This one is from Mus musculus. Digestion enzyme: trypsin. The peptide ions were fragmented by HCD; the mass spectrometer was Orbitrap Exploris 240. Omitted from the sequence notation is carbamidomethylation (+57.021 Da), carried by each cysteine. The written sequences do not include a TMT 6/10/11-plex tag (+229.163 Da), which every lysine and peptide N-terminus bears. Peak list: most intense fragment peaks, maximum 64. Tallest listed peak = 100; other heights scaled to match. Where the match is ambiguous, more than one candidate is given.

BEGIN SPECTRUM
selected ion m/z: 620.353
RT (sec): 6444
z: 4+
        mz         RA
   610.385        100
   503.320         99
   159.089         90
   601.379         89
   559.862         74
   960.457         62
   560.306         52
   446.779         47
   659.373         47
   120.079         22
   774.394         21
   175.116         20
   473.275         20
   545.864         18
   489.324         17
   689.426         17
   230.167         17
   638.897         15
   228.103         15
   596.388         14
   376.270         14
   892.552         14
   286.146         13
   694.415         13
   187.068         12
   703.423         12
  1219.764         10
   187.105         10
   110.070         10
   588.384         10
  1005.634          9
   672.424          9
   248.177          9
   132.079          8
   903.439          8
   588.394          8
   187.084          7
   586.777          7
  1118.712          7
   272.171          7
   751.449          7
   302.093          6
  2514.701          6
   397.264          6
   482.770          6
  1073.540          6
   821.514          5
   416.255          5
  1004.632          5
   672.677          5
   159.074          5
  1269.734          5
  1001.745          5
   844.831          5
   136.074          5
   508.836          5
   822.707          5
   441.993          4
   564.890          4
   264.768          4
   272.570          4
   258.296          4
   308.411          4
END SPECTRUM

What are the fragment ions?
* 175.116 = y1 +R
* 416.255 = y3 +LQ
* 473.275 = y4 +G
* 560.306 = y5 +S
* 659.373 = y6 +V
* 774.394 = y7 +D
* 903.439 = y8 +E
* 960.457 = y9 +G
* 1073.540 = y10 +I
* 821.514 = b3 +SKF
* 892.552 = b4 +A
* 446.779 = b4²⁺
* 1005.634 = b5 +L
* 503.320 = b5²⁺
* 1118.712 = b6 +I
* 559.862 = b6²⁺
* 1219.764 = b7 +T
* 610.385 = b7²⁺
* 703.423 = b8²⁺ +W
* 286.146 = y2-NH3
* 601.379 = b7-H2O²⁺
* 694.415 = b8-H2O²⁺
* 751.449 = b9-NH3²⁺
* 159.074 = internal GE-CO
* 187.068 = internal GE
* 187.105 = internal VS
* 302.093 = internal GED
* 120.079 = immonium F
* 159.089 = immonium W
* 230.167 = intact tag

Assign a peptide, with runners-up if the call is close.
SKFALITWIGEDVSGLQR
Est. probability: 99%
Also possible: none found

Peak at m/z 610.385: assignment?
The ion at m/z 610.385 is b7²⁺, corresponding to the first 7 residues (SKFALIT), charge 2+.

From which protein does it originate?
Coactosin-like protein (Cotl1, Q9CQI6), residues 74 to 91.